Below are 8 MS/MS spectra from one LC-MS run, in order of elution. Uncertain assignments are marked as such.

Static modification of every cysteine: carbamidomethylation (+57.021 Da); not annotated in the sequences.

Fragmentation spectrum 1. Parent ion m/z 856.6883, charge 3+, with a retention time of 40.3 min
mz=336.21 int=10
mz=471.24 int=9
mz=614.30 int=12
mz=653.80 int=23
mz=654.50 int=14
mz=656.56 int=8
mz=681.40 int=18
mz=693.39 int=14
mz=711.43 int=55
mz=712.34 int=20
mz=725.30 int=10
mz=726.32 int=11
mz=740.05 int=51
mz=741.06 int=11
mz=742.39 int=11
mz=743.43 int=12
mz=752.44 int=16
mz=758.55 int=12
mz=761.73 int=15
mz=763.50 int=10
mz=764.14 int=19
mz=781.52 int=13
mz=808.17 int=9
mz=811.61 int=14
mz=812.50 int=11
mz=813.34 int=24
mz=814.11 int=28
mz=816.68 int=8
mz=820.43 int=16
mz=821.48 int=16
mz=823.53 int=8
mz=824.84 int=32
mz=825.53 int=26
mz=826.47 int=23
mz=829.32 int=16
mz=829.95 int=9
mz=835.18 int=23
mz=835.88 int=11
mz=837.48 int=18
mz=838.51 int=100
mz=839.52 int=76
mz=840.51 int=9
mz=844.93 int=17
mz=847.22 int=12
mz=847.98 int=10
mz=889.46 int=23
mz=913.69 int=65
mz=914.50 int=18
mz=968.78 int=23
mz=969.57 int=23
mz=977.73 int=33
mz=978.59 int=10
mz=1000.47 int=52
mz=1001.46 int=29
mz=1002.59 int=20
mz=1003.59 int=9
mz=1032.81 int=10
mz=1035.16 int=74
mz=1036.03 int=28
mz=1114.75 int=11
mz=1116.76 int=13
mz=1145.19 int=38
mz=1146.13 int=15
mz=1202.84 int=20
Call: YDGYDQLSM[+15.9949]GDSCGIHASGAGFDK via the M+1 peak, confident
PTMs: oxidation on M9
Source protein: Uncharacterized protein (CHLRE_13g573250v5, A8HSU1)
Taxon: Chlamydomonas reinhardtii
Precursor neutral mass: 2567.043 Da (M+1 peak)
Stretches of unproven order: Y1-D2, L7-S8, S12-I15, S18-K24
Peak assignments: {"336.21": "b3", "614.30": "b5", "653.80": "y13++", "681.40": "y7", "711.43": "y14++", "725.30": "b6-NH3", "740.05": "y15++", "742.39": "b6", "752.44": "y8", "813.34": "y16++", "889.46": "y9", "913.69": "y18++", "977.73": "y19++", "1035.16": "y20++", "1116.76": "y21++", "1145.19": "y22++"}

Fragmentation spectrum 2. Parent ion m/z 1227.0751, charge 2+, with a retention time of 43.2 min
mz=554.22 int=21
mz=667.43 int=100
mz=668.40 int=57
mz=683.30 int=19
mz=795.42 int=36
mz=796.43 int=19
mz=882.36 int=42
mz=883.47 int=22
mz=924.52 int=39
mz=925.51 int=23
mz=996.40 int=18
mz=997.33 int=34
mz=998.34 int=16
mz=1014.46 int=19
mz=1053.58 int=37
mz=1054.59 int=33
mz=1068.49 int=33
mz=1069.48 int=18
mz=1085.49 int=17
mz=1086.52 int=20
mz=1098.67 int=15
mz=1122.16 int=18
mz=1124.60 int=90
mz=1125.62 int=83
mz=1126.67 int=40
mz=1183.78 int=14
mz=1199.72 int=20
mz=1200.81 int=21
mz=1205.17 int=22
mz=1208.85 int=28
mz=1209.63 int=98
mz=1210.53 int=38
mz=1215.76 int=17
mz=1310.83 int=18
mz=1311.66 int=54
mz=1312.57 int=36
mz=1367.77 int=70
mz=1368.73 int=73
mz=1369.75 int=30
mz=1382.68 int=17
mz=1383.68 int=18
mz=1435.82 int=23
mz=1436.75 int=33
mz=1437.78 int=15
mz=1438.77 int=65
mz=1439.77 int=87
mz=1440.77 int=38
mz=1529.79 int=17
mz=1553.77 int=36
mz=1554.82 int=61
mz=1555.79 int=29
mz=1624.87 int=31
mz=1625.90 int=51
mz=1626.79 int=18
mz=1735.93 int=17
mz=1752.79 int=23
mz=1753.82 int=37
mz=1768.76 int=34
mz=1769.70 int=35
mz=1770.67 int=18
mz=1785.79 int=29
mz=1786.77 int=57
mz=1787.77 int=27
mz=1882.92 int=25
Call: QQADGAEQ[+0.9840]ADAGWAEEGAPGAVPVK, tentative; else QQ[+0.9840]ADGAEQADAGWAEEGAPGAVPVK, doubtful; else QQADGAEQADAGWAEEGAPGAVPVK via the M+1 peak, doubtful; else Q[+0.9840]QADGAEQADAGWAEEGAPGAVPVK, doubtful
The extra dalton could be deamidation or an isotope peak.
Source protein: leucine--tRNA ligase (CHLRE_13g578451v5, A0A2K3D070)
Taxon: Chlamydomonas reinhardtii
Precursor neutral mass: 2452.136 Da
Peak assignments for the leading candidate: {"554.22": "b6-NH3", "667.43": "y7", "668.40": "y7 isotope", "683.30": "b7-NH3", "795.42": "y9", "796.43": "y9 isotope", "882.36": "b9-H2O", "883.47": "b9-H2O isotope", "924.52": "y10", "925.51": "y10 isotope", "997.33": "b10-H2O", "1053.58": "y11", "1068.49": "b11-H2O", "1086.52": "b11", "1124.60": "y12", "1310.83": "y13", "1367.77": "y14", "1368.73": "y14 isotope", "1438.77": "y15", "1553.77": "y16", "1624.87": "y17", "1735.93": "y18-H2O", "1753.82": "y18", "1768.76": "b18-H2O", "1769.70": "b18-H2O isotope", "1786.77": "b18", "1787.77": "b18 isotope", "1882.92": "y19"}

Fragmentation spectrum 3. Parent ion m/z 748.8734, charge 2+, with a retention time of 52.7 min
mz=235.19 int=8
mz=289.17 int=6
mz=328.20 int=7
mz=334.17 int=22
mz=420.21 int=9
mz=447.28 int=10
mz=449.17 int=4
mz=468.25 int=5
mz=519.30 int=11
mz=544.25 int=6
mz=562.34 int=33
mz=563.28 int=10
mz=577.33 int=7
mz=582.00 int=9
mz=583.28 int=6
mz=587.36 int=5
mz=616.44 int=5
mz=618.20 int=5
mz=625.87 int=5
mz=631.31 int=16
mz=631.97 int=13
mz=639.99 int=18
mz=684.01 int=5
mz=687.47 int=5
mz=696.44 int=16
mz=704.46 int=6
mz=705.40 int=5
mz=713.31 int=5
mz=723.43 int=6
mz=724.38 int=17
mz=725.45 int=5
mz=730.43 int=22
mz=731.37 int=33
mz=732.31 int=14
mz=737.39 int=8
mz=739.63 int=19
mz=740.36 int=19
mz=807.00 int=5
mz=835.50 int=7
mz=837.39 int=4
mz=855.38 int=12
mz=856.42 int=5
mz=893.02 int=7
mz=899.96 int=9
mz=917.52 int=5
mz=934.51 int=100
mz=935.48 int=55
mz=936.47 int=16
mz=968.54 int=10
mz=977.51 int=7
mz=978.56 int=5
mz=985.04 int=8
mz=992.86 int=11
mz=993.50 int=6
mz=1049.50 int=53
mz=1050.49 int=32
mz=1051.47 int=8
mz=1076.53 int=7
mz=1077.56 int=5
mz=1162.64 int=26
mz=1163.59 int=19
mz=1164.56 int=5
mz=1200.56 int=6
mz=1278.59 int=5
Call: SFVLDPNGFVMNR via the M+1 peak, confident
PTMs: none
Source protein: Uncharacterized protein (CHLRE_10g456250v5, A8I0I4)
Taxon: Chlamydomonas reinhardtii
Precursor neutral mass: 1495.732 Da (M+1 peak)
Stretches of unproven order: S1-F2, G8-F9, N12-R13
Peak assignments: {"235.19": "b2", "289.17": "y2", "334.17": "b3", "420.21": "y3", "447.28": "b4", "519.30": "y4", "544.25": "b5-H2O", "562.34": "b5", "563.28": "b5 isotope", "582.00": "y10++", "631.31": "y11++ or a6", "723.43": "y6", "739.63": "parent-H2O++", "837.39": "y7", "917.52": "y8-NH3", "934.51": "y8", "935.48": "y8 isotope", "977.51": "b9", "978.56": "b9 isotope", "1049.50": "y9", "1050.49": "y9 isotope", "1076.53": "b10", "1077.56": "b10 isotope", "1162.64": "y10", "1163.59": "y10 isotope"}

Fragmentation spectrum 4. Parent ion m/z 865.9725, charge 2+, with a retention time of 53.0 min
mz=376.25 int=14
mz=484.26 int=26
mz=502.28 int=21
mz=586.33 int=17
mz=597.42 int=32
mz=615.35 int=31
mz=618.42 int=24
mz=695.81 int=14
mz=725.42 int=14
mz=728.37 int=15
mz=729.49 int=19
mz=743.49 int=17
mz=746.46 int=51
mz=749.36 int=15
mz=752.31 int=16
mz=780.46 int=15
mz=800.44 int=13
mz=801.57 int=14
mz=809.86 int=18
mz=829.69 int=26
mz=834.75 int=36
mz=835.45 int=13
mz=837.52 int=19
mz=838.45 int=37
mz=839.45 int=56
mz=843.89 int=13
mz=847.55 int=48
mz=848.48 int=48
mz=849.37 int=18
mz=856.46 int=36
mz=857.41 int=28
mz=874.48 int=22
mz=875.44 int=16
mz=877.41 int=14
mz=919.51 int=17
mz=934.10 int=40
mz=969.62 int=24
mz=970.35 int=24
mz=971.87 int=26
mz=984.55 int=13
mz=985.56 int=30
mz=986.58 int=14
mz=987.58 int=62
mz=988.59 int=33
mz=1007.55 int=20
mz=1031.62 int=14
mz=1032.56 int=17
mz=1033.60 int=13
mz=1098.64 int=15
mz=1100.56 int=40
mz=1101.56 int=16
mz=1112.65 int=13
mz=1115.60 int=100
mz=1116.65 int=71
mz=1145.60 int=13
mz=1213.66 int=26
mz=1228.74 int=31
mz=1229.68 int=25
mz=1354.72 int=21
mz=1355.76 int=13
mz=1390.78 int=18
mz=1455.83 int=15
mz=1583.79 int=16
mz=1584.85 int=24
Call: SATELIQLQQELTGAK via the M+1 peak, confident
PTMs: none
Source protein: Uncharacterized protein (CHLRE_12g525150v5, A0A2K3D4C3)
Taxon: Chlamydomonas reinhardtii
Precursor neutral mass: 1729.930 Da (M+1 peak)
Stretches of unproven order: S1-L5, E11-L12, G14-A15
Peak assignments: {"376.25": "y4", "484.26": "b5-H2O", "502.28": "b5", "597.42": "b6-H2O", "615.35": "b6", "618.42": "y6", "725.42": "b7-H2O", "728.37": "y7-H2O", "729.49": "y7-NH3", "743.49": "b7", "746.46": "y7", "838.45": "b8-H2O", "839.45": "b8-NH3", "874.48": "y8", "875.44": "y8 isotope", "984.55": "b9", "987.58": "y9", "988.59": "y9 isotope", "1098.64": "y10-NH3", "1112.65": "b10", "1115.60": "y10", "1116.65": "y10 isotope", "1213.66": "a11", "1228.74": "y11", "1229.68": "y11 isotope", "1354.72": "b12", "1355.76": "b12 isotope", "1455.83": "b13", "1583.79": "b15"}

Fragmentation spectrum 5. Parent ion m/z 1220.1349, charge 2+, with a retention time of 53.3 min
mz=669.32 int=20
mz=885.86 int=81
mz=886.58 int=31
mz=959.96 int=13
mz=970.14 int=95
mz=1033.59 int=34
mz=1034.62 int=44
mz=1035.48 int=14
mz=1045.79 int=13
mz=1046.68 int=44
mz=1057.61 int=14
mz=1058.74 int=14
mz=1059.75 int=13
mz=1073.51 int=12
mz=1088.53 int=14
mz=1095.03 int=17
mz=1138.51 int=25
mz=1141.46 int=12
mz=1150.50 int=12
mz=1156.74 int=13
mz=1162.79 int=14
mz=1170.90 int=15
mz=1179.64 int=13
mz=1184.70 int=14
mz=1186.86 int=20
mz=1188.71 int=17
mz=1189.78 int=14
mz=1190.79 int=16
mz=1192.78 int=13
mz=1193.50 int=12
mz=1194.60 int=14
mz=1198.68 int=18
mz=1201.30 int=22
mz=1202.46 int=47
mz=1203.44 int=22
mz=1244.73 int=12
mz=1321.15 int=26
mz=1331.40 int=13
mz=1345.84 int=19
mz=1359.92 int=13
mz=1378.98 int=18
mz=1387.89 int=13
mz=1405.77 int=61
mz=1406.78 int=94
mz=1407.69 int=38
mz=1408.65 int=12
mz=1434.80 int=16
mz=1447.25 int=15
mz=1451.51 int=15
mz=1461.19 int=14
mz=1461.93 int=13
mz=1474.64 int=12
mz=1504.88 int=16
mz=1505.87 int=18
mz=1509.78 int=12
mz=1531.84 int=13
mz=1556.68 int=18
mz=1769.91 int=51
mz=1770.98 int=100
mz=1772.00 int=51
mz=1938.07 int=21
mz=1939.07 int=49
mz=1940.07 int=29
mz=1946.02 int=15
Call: AAASAEPAPPAVPVASESDLIAFTR via the M+1 peak, tentative
Precursor neutral mass: 2438.255 Da (M+1 peak)
Peak assignments: {"669.32": "b8", "885.86": "y17++", "1033.59": "b12", "1138.51": "y10", "1405.77": "y13", "1504.88": "y14", "1505.87": "y14 isotope", "1769.91": "y17", "1938.07": "y19"}

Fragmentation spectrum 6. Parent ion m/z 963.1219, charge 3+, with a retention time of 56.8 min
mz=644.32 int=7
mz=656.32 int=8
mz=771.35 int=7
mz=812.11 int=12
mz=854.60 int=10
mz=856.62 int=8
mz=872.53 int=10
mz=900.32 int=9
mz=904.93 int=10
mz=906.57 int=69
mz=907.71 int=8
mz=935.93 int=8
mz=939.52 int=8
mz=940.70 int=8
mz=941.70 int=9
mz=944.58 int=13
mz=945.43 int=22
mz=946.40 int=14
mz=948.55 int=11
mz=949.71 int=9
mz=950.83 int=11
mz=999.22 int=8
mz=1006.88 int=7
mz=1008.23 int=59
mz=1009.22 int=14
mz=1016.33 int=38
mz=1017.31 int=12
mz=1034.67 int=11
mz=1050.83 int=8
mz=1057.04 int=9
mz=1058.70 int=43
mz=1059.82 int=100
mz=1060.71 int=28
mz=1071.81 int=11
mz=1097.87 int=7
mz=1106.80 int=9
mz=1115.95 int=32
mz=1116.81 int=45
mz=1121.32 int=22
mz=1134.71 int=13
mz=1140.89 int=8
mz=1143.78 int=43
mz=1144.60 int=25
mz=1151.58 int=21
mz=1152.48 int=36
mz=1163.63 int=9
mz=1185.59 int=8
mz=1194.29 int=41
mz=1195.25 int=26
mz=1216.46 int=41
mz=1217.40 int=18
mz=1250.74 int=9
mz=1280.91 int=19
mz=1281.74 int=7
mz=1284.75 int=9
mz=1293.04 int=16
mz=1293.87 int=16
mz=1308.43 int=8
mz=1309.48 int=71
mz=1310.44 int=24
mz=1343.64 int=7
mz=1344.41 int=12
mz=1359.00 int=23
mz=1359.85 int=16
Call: AEADLTGLTPGHPYPWEEDFDLLGDK via the M+1 peak, fairly confident
PTMs: none
Source protein: shikimate kinase (CHLRE_10g436350v5, A0A2K3DA77)
Taxon: Chlamydomonas reinhardtii
Precursor neutral mass: 2886.344 Da (M+1 peak)
Stretches of unproven order: A1-E2, G7-L8, P10-H12, P13-L23, G24-K26
Peak assignments: {"771.35": "b8", "872.53": "b9", "1008.23": "y17++", "1058.70": "y18++", "1143.78": "y20++", "1163.63": "b12", "1194.29": "y21++", "1250.74": "y22++", "1284.75": "b23++", "1308.43": "y23++", "1343.64": "y24++"}

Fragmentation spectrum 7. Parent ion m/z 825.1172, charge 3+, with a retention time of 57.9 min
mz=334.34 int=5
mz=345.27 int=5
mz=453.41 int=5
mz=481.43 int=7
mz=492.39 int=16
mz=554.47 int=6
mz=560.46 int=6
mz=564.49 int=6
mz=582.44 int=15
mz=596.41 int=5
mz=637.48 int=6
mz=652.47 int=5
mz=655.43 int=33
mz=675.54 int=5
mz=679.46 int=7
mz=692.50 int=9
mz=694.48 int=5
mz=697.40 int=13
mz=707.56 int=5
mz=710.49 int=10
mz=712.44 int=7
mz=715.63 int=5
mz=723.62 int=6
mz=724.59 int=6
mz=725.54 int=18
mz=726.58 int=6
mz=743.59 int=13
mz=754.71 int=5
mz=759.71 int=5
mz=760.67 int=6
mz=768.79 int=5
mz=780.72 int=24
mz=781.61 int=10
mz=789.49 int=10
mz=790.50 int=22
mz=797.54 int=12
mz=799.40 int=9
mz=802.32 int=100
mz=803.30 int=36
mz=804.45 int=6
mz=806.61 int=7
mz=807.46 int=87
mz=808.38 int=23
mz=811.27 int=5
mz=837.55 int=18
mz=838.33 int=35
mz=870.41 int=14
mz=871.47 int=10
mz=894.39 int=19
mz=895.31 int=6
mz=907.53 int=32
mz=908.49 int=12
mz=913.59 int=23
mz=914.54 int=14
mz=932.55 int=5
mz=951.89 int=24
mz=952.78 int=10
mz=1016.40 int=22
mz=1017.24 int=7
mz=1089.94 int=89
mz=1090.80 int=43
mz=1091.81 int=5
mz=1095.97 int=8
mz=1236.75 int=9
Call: FM[+15.9949]FEDLAPLRPLLPTADVLAAR via the M+1 peak, confident
PTMs: oxidation on M2
Source protein: AB hydrolase-1 domain-containing protein (CHLRE_03g193700v5, A0A2K3DYK2)
Taxon: Chlamydomonas reinhardtii
Precursor neutral mass: 2472.330 Da (M+1 peak)
Stretches of unproven order: F1-M2, P8-L13, P14-R22
Peak assignments: {"697.40": "y7-H2O or y13++", "780.72": "b13++", "799.40": "b6 or y8-NH3", "802.32": "y15++", "837.55": "y16++", "870.41": "b7", "894.39": "y17++", "913.59": "y9", "914.54": "y9 isotope", "951.89": "y18++", "1016.40": "y19++", "1089.94": "y20++", "1236.75": "y12 or b10"}

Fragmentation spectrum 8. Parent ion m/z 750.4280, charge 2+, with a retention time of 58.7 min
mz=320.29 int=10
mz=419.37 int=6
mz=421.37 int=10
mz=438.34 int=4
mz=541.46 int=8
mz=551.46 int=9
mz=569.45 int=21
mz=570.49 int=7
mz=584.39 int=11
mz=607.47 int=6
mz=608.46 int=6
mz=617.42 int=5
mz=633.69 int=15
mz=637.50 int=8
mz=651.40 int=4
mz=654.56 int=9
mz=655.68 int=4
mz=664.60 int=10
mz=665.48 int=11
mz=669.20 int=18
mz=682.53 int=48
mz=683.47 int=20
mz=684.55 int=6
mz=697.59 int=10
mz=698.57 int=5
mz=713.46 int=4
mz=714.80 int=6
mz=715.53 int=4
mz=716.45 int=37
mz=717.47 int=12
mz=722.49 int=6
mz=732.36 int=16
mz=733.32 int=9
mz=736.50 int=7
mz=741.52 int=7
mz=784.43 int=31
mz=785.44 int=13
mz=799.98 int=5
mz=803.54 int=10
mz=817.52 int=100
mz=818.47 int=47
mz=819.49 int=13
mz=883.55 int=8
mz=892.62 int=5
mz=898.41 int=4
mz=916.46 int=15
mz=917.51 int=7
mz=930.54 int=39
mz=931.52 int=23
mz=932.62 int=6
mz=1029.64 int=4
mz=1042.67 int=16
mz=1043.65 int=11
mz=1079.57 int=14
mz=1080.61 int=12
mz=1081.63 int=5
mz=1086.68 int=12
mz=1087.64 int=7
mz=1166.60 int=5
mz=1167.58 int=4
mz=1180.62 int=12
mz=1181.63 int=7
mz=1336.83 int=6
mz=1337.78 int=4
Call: GILEGVIPLGMFPR via the M+1 peak, confident
PTMs: none
Source protein: Exoribonuclease phosphorolytic domain-containing protein (CHLRE_14g624500v5, A0A2K3CY88)
Taxon: Chlamydomonas reinhardtii
Precursor neutral mass: 1498.841 Da (M+1 peak)
Stretches of unproven order: G1-E4, P8-L9, G10-M11, F12-R14
Peak assignments: {"419.37": "y3", "541.46": "a6", "551.46": "b6-H2O", "569.45": "b6", "570.49": "b6 isotope", "607.47": "y5", "664.60": "b7-H2O", "682.53": "b7", "683.47": "b7 isotope", "817.52": "y7", "818.47": "y7 isotope", "892.62": "b9", "930.54": "y8", "931.52": "y8 isotope", "1029.64": "y9", "1086.68": "y10", "1087.64": "y10 isotope"}

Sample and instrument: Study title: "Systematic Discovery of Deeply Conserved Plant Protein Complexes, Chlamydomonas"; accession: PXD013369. The sample under study is from Chlamydomonas reinhardtii. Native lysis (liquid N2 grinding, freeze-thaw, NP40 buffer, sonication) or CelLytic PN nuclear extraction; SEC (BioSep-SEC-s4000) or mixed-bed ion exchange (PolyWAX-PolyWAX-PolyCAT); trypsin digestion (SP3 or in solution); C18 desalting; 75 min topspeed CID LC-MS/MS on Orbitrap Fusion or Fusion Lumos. The peptides result from digestion with trypsin. Fragmentation | CID. MS2 resolution: low (0.5 m/z tolerance).